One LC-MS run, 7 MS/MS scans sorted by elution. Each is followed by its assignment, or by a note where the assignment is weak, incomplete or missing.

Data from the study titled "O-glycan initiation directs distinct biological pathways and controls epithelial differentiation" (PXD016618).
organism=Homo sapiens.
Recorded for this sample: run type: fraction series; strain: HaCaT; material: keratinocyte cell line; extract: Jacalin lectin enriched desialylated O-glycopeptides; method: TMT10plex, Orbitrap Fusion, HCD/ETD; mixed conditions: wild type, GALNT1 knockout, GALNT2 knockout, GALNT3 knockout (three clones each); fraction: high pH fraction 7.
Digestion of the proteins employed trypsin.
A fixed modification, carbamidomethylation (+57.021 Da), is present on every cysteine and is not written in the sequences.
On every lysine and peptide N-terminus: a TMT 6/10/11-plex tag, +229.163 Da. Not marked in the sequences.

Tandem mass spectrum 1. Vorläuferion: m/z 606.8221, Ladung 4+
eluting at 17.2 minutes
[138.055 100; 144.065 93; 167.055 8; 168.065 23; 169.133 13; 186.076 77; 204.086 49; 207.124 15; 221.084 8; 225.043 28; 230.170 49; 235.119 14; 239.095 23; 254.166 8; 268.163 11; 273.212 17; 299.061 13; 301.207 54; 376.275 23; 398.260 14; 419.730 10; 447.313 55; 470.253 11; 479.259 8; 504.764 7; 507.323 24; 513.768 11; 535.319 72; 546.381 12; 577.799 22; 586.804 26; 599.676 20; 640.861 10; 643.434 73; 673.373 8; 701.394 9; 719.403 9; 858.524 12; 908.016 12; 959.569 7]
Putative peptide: APHPSHTSQPVAK + O-linked sugar of composition HexNAc3 (+609.238 Da) (site open), good
Interpreted peaks: 138.055: oxonium HexNAc fragment, 144.065: oxonium HexNAc fragment, 168.065: oxonium HexNAc-2H2O, 186.076: oxonium HexNAc-H2O, 204.086: oxonium HexNAc, 207.124: int. PH-CO, 230.170: whole tag, 235.119: int. PH, 268.163: b3^2, 273.212: a1, 301.207: b1, 376.275: y1, 398.260: b2, 419.730: b6-H2O^2, 447.313: y2, 470.253: b7-H2O^2, 479.259: b7^2, 507.323: a3, 513.768: b8-H2O^2, 535.319: b3, 546.381: y3, 577.799: b9-H2O^2, 586.804: b9^2, 640.861: y10^2, 643.434: y4, 673.373: Y1^3, 701.394: b5-H2O, 719.403: b5, 858.524: y6, 908.016: Y0^2, 959.569: y7

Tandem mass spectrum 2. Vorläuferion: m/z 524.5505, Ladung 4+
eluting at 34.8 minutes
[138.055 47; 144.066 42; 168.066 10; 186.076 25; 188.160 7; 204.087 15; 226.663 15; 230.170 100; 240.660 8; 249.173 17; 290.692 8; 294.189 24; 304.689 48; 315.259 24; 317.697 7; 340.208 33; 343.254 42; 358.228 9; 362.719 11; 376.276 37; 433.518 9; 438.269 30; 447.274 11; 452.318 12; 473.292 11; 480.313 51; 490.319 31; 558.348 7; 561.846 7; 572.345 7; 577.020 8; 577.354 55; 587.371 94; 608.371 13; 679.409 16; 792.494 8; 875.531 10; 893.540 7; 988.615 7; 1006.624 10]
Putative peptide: IHQAIT(+365.13)LHPNK, good
PTMs: O-linked sugar of composition HexNAc1Hex1 on T6 | Precursor error: +0.1 ppm | Protein: Chondroitin sulfate synthase 1 (CHSY1, Q86X52) | Protein's organism: Homo sapiens
Interpreted peaks: 138.055: oxonium HexNAc fragment, 144.066: oxonium HexNAc fragment, 168.066: oxonium HexNAc-2H2O, 186.076: oxonium HexNAc-H2O, 204.087: oxonium HexNAc, 230.170: whole tag, 240.660: b2^2, 294.189: y3^2, 304.689: b3^2, 315.259: a1, 340.208: b4^2, 343.254: b1, 362.719: y4^2, 376.276: y1, 438.269: b6-H2O^2, 447.274: b6^2, 452.318: a2, 473.292: y2-NH3, 480.313: b2, 490.319: y2, 561.846: y8^2, 572.345: b8^2, 577.354: Y0^3, 587.371: y3, 608.371: b3, 679.409: b4, 792.494: b5, 875.531: b6-H2O, 893.540: b6, 988.615: b7-H2O, 1006.624: b7

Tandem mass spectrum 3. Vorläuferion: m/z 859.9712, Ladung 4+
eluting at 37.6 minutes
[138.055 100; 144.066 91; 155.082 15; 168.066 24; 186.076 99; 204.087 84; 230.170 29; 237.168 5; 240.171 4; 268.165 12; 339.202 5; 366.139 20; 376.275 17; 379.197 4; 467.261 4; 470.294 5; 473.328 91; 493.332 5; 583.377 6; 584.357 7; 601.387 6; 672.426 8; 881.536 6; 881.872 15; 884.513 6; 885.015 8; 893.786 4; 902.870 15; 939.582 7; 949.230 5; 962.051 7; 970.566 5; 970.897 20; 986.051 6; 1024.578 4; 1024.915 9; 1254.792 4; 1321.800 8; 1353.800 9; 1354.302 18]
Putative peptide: not identified

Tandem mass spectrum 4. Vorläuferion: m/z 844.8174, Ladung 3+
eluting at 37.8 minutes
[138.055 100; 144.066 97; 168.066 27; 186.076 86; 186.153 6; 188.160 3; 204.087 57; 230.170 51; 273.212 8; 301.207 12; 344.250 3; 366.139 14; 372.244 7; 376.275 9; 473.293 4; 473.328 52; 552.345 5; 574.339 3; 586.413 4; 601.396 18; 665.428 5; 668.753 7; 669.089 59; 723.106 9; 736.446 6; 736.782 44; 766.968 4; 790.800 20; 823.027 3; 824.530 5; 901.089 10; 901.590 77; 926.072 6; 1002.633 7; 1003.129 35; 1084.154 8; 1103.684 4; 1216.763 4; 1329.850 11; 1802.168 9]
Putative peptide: AATTAKTLIPK plus O-linked sugar of composition HexNAc2Hex2 (+730.264 Da), site not determined, good
Interpreted peaks: 138.055: oxonium HexNAc fragment, 144.066: oxonium HexNAc fragment, 168.066: oxonium HexNAc-2H2O, 186.076: oxonium HexNAc-H2O, 204.087: oxonium HexNAc, 230.170: whole tag, 273.212: a1, 301.207: b1, 344.250: a2, 366.139: oxonium HexHexNAc, 372.244: b2, 376.275: y1, 473.293: b3, 473.328: y2, 552.345: b7^2, 574.339: b4, 586.413: y3, 601.396: Y0^3, 665.428: b9^2, 669.089: Y1^3, 901.590: Y0^2, 1002.633: b6, 1003.129: Y1^2, 1103.684: b7, 1216.763: b8, 1329.850: b9, 1802.168: Y0

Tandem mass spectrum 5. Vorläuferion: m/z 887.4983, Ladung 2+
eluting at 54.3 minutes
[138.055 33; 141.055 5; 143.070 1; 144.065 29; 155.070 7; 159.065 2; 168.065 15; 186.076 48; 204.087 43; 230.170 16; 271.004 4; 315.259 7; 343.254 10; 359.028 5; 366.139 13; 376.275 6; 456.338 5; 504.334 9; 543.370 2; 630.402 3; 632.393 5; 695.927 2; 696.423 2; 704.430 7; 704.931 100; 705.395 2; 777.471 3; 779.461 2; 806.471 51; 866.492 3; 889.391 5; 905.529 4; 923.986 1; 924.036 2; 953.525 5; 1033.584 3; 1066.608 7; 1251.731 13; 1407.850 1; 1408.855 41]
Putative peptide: ILSSFQGAK and O-linked sugar of composition HexNAc1Hex1 (+365.132 Da), position not fixed by the fragments, good
Interpreted peaks: 138.055: oxonium HexNAc fragment, 144.065: oxonium HexNAc fragment, 168.065: oxonium HexNAc-2H2O, 186.076: oxonium HexNAc-H2O, 204.087: oxonium HexNAc, 230.170: whole tag, 315.259: a1, 343.254: b1, 366.139: oxonium HexHexNAc, 376.275: y1, 456.338: b2, 504.334: y3, 543.370: b3, 630.402: b4, 632.393: y4, 704.931: Y0^2, 777.471: b5, 779.461: y5, 806.471: Y1^2, 866.492: y6, 905.529: b6, 953.525: y7, 1033.584: b8, 1066.608: y8, 1408.855: Y0

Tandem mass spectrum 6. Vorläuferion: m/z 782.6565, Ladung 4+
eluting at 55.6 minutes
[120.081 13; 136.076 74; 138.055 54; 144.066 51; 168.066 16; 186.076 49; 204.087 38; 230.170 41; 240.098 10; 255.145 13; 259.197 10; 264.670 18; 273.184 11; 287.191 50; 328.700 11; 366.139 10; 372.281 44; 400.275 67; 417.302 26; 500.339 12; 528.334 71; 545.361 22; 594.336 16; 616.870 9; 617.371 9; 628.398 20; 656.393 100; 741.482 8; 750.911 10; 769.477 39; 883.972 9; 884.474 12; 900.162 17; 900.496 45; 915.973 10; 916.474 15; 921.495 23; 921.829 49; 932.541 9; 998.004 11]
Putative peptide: GIQQLYGGESGFPTKM(+15.99)PPQPR with O-linked sugar of composition HexNAc1Hex1 (+365.132 Da) (unlocalised), good
Interpreted peaks: 120.081: imm. F, 136.076: imm. Y, 138.055: oxonium HexNAc fragment, 144.066: oxonium HexNAc fragment, 168.066: oxonium HexNAc-2H2O, 186.076: oxonium HexNAc-H2O, 204.087: oxonium HexNAc, 230.170: whole tag, 255.145: y2-NH3, 259.197: a1, 287.191: b1, 366.139: oxonium HexHexNAc, 372.281: a2, 400.275: b2, 500.339: a3, 528.334: b3, 594.336: y5, 628.398: a4, 656.393: b4, 741.482: a5, 750.911: y11^2, 769.477: b5, 883.972: y15-CH4SO^2, 884.474: y15-CH4SO^2 M+1, 915.973: y15^2, 916.474: y15^2 M+1, 921.495: Y0^3, 921.829: Y0^3 M+1, 932.541: b6

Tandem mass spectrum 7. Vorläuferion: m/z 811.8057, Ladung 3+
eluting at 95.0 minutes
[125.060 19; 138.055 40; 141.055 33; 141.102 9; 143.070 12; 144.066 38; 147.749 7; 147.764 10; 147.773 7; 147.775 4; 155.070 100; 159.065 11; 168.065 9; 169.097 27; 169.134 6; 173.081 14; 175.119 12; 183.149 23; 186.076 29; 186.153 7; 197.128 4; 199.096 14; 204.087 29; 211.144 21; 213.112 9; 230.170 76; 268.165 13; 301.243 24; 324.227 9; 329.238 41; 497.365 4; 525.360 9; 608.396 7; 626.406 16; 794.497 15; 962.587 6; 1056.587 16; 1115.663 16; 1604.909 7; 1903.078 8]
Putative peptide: none found